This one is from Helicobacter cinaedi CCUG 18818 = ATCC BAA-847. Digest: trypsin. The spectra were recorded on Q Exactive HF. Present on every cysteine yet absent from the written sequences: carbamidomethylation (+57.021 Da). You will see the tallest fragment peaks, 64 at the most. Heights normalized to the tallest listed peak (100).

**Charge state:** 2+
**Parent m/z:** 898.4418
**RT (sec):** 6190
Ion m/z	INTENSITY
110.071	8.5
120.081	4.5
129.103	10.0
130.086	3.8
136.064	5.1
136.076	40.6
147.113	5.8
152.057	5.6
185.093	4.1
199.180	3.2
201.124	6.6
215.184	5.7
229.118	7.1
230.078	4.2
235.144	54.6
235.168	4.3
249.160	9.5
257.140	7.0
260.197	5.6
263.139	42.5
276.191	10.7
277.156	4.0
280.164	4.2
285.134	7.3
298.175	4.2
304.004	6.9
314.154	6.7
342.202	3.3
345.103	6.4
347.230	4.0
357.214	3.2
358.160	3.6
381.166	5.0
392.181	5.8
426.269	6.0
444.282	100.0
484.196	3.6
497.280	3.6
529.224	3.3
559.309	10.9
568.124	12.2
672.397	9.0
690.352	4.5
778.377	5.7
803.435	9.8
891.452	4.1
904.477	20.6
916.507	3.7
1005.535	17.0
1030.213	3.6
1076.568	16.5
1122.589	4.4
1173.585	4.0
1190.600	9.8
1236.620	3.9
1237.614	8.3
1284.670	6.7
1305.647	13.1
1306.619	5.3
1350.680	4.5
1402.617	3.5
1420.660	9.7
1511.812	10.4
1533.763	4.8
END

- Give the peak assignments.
  y1-H2O (129.103) | y1-NH3 (130.086) | imm(Y) (136.076) | y1 (147.113) | internal PS (185.093) | internal SI (201.124) | internal LD (229.118) | internal N(+0.98)N (230.078) | a2 (235.144) | internal YL-CO (249.160) | y2 (260.197) | b2 (263.139) | internal YL (277.156) | internal PSI-H2O (280.164) | internal PSI (298.175) | internal DN(+0.98)N (345.103) | y3 (347.230) | internal YLD (392.181) | y4-H2O (426.269) | y4 (444.282) | y5 (559.309) | y6 (672.397) | y7 (803.435) | y8 (904.477) | y9 (1005.535) | y10 (1076.568) | y11-NH3 (1173.585) | y11 (1190.600) | y12 (1305.647) | y13 (1420.660) | y14 (1533.763)

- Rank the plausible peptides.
    VYLDN(+0.98)NATTMLDPSIK | 95%

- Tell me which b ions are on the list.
  b2.

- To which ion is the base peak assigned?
  That peak, m/z 444.282, is y4: the last 4 residues (PSIK), charge 1+.

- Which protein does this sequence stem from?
  cysteine desulfurase (nifS, A0AAI8QG93), residues 4 to 19.